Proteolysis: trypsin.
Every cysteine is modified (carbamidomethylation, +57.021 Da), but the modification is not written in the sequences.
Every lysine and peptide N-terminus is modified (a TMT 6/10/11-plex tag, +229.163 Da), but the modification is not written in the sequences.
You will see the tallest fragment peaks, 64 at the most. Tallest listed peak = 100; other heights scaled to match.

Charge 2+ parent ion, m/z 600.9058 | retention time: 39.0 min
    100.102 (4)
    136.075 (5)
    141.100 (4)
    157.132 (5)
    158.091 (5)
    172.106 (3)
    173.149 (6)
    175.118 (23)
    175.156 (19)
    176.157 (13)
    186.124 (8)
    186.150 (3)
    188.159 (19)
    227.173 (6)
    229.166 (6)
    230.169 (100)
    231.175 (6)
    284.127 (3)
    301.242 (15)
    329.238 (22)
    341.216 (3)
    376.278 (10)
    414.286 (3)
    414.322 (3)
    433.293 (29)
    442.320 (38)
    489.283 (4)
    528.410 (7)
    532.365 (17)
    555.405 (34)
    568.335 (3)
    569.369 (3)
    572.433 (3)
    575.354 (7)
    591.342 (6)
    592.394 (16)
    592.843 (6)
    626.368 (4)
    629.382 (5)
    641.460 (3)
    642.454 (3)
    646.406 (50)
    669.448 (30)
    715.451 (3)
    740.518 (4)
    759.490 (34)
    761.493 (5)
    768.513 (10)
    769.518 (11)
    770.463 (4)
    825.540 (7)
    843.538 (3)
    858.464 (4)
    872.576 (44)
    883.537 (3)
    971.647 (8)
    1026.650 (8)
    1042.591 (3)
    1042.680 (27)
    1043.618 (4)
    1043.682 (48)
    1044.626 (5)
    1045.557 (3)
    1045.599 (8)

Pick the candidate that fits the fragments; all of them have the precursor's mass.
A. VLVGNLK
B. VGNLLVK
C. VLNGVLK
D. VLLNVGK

It is D, VLLNVGK.

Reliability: almost certain, 99%
Peak identities: 230.169 = intact tag, 646.406 = y4, 872.576 = y6, 442.320 = b2, 555.405 = b3, 759.490 = y5, 669.448 = b4, 433.293 = y2, 329.238 = b1, 532.365 = y3, 592.394 = precursor-NH3^2, 301.242 = a1, 768.513 = b5, 376.278 = y1, 825.540 = b6, 231.175 = intact tag iso1, 227.173 = int(LL), 629.382 = y4-NH3, 740.518 = a5, 414.322 = a2, 341.216 = int(LLN)